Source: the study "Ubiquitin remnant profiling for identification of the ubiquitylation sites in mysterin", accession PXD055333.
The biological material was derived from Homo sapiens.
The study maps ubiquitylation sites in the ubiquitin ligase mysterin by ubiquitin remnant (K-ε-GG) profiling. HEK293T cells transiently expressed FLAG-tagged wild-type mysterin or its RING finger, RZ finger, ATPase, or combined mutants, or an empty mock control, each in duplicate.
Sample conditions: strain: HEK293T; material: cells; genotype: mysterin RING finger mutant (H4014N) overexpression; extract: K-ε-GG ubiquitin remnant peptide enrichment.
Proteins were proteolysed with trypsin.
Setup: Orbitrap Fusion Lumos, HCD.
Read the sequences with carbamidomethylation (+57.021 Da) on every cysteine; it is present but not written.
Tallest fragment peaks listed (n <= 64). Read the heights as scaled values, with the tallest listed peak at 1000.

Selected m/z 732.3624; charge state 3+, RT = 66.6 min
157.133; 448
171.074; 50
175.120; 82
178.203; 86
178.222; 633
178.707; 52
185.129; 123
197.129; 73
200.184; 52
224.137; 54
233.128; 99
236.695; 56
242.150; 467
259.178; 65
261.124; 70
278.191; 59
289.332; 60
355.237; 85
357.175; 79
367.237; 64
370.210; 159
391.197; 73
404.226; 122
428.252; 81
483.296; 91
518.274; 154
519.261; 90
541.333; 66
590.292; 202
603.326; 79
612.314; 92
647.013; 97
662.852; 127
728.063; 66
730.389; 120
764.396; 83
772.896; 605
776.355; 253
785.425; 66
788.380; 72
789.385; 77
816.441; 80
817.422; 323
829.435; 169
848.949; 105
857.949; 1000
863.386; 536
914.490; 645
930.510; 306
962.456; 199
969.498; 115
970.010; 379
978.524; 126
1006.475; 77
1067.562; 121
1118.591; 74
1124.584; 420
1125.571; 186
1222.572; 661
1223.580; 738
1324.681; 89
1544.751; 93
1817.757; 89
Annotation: 1223.580: y12 iso1; 1222.572: y12; 863.386: y9; 242.150: b3; 157.133: a2; 776.355: y8; 590.292: y6; 962.456: y10; 518.274: int. FQK(+114.04); 185.129: b2; 404.226: y4; 175.120: y1; 357.175: b4; 788.380: y14-NH3(2+); 224.137: b3-H2O
Plausible peptides:
  AIGDVFQK(+114.04)PYVSGEADAASR (prob. 99%)
Theoretical neutral mass: 2194.0655 Da
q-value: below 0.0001
Source protein: Protein phosphatase 1F (PPM1F, P49593)
Residues: 327-346
Organism: Homo sapiens